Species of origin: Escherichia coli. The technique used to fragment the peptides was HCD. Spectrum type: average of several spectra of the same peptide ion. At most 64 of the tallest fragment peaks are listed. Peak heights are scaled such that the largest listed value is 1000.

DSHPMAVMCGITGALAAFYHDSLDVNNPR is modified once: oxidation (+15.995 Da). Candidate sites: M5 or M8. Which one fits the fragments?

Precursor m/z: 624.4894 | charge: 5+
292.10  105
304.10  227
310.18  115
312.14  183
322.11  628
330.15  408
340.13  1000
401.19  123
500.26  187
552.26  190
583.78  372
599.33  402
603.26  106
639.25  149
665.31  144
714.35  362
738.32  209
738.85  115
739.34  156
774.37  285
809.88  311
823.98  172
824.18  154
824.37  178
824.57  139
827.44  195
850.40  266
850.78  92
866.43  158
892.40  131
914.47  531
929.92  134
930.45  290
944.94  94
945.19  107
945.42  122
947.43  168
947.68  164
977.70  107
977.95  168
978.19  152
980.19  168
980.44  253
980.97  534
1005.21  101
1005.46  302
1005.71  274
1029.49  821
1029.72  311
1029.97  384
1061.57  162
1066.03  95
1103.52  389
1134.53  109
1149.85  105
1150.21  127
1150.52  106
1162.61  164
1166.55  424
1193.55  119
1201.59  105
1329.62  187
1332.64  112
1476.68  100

The peptide is DSHPMAVM[Oxidation]CGITGALAAFYHDSLDVNNPR, with the modification on M8. Judged by b6 at 639.25 and b7 at 738.32, the fit is to M8 and not to M5.

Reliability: firm, 99%
Explained peaks:
500.26,y4
599.33,y5
714.35,y6
827.44,y7
914.47,y8
1029.49,y9
1166.55,y10
583.78,y10^2
1329.62,y11
665.31,y11^2
1476.68,y12
738.85,y12^2
774.37,y13^2
809.88,y14^2
866.43,y15^2
930.45,y17^2
980.97,y18^2
1066.03,y20^2
340.13,b3
639.25,b6
738.32,b7
1332.64,y25-H2O^2
322.11,b3-H2O
312.14,a3
739.34,y12^2 13C